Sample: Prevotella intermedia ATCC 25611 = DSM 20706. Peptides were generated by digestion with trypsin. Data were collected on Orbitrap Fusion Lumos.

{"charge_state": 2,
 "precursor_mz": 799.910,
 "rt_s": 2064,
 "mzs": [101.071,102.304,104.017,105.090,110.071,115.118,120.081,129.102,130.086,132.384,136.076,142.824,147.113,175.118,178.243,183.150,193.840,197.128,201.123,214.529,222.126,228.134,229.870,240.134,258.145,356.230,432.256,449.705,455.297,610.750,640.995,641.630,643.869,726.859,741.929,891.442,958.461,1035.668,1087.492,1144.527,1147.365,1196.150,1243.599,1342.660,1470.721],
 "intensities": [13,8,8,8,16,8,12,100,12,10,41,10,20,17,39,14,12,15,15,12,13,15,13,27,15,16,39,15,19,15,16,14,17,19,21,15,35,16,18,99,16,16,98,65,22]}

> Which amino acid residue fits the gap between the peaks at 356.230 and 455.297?
Between the peaks lies a gap of 99.067, matching valine (V), for which the residue mass is 99.068.

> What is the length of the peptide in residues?
Number of residues: 14.

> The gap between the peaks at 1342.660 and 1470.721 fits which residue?
Gap of 128.061 observed, consistent with residue mass 128.059 for glutamine (Q).

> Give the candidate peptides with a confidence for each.
KQVVGETYFDLSGR, almost certain

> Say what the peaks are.
mz,ion
1144.53,y10+
1243.60,y11+
1342.66,y12+
136.08,Y immonium
432.26,y4+
958.46,y8+
240.13,b2-NH3+
1470.72,y13+
455.30,b4+
726.86,y13-H2O++
175.12,y1+
356.23,b3+
258.15,internal-LSG
201.12,internal-LS
228.13,internal-QV
101.07,Q immonium
120.08,F immonium

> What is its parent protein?
Beta-galactosidase (CTM59_04480, A0A1P8JML9), residues 219 to 232 (shared; other genes: 22).

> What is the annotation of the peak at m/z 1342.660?
At m/z 1342.660 the ion is y12+, which denotes the last 12 residues (VVGETYFDLSGR), charge 1+.

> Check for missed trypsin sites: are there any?
1, C-terminal to K1.

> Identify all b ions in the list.
b3 and b4.